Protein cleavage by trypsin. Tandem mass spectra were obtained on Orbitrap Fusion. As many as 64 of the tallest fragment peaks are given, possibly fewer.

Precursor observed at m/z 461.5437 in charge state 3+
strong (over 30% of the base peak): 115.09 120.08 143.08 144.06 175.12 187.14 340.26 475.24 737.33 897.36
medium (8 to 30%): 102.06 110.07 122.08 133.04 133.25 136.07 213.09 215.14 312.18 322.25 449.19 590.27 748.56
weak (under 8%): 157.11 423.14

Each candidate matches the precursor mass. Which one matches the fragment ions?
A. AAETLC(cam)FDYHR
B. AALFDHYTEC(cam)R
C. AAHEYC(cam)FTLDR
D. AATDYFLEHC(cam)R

Choice A, AAETLC(cam)FDYHR. Matched b and y ions: 8 for A, 2 for B, 2 for C and 2 for D.

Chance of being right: 99%
Annotated peaks:
175.12	y1
312.18	y2
475.24	y3
590.27	y4
737.33	y5
897.36	y6
449.19	y6²⁺
143.08	b2
157.11	y1-H2O
115.09	a2
187.14	internal TL-CO
215.14	internal TL
102.06	imm E
110.07	imm H
120.08	imm F
133.04	imm C(cam)
136.07	imm Y